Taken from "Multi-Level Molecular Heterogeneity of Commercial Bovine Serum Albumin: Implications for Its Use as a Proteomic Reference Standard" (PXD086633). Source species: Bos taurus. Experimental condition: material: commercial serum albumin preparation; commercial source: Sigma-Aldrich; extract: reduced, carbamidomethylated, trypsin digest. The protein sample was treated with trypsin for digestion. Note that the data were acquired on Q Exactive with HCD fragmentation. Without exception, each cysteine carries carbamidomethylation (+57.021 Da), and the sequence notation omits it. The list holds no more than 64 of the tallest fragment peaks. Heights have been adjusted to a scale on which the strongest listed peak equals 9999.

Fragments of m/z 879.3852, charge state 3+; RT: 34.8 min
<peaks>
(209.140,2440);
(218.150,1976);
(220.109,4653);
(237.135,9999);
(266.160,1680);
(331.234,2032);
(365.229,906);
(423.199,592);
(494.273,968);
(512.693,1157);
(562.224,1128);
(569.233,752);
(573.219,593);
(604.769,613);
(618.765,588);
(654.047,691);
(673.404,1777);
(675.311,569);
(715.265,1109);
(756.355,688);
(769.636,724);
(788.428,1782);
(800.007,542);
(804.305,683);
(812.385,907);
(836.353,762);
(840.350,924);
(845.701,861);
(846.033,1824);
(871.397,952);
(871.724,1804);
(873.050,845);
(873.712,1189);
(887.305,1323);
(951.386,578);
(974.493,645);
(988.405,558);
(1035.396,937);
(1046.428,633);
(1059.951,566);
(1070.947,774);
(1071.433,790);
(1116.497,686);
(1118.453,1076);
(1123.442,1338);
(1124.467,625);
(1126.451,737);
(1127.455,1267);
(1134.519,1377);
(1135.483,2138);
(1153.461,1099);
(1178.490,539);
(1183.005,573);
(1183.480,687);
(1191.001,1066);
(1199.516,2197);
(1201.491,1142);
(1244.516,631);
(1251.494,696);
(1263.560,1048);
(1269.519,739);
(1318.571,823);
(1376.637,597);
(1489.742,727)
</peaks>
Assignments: no ion series assigned
Top hit: unidentified